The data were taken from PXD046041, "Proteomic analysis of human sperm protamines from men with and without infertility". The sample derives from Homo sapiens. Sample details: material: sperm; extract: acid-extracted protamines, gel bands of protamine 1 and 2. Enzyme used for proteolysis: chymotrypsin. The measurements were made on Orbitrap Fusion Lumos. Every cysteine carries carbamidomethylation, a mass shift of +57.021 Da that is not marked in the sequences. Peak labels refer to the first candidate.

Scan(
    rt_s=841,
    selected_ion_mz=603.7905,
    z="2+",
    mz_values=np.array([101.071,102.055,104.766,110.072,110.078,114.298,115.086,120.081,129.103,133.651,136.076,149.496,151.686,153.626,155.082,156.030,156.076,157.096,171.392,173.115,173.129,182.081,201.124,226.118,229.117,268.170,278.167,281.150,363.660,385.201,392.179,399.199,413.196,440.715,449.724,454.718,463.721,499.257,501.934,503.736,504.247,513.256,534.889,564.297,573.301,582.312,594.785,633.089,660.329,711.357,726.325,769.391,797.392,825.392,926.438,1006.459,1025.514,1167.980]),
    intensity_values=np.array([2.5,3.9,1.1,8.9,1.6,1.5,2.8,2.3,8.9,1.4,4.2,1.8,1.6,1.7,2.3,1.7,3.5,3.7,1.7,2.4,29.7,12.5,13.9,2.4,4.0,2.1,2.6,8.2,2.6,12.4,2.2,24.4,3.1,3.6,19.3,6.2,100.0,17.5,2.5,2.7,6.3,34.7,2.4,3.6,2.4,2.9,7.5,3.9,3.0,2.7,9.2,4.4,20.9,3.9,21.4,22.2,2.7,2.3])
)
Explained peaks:
182.081: y1
281.150: y2
1006.459: y8
503.736: y8^2+
201.124: b2
573.301: b5
660.329: b6
797.392: b7
399.199: b7^2+
926.438: b8
463.721: b8^2+
513.256: b9^2+
392.179: y3-H2O
454.718: b8-H2O^2+
504.247: b9-H2O^2+
173.129: a2
594.785: precursor-H2O^2+
229.117: internal EV
102.055: immonium E
110.072: immonium H
136.076: immonium Y
Proposed sequence: SLSERSHEVY (prob. 99%)
PTMs: none
Elemental formula: C51H79N15O19
Theoretical neutral mass: 1205.5677 Da
Precursor mass error: -1.0 ppm
Explained intensity: 69%
Bonds covered: 6 of 9
Protein's organism: Homo sapiens
Termini: one end was not made by the enzyme